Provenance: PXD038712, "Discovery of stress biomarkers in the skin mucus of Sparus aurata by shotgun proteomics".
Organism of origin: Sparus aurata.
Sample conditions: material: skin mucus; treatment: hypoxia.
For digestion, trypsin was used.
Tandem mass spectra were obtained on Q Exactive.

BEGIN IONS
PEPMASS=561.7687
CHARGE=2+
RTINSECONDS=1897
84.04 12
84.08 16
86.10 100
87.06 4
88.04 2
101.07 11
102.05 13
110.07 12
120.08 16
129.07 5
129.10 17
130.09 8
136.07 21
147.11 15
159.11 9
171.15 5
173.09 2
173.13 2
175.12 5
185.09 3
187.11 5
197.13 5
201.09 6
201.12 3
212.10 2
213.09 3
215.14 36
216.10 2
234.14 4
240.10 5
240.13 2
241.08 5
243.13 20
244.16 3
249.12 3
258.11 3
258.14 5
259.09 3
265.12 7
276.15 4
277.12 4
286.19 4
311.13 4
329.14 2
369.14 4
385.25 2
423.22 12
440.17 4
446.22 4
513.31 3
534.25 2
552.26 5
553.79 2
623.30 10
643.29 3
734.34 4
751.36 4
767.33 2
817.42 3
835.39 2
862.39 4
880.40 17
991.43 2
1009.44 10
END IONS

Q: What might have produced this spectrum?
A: IEEQAEFEK
Confidence: 0.99

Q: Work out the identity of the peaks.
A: E-H2O immonium 84.04; K-NH3 immonium 84.08; L/I immonium 86.10; Q immonium 101.07; E immonium 102.05; F immonium 120.08; y1-H2O 129.10; y1-NH3 130.09; y1 147.11; int. AE-CO 173.09; int. AE 201.09; a2 215.14; int. EQ-H2O 240.10; int. EE-H2O 241.08; b2 243.13; int. EF-CO 249.12; int. EQ 258.11; y2-H2O 258.14; int. EE 259.09; y2 276.15; int. EF 277.12; int. EQA-H2O 311.13; int. EQA 329.14; y3 423.22; y4-H2O 534.25; y4 552.26; y5 623.30; y6-NH3 734.34; y6 751.36; y7-H2O 862.39; y7 880.40; y8-H2O 991.43; y8 1009.44

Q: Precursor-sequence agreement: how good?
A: Theoretical m/z 561.7693; mass error -1.1 ppm.

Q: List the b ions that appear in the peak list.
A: b2.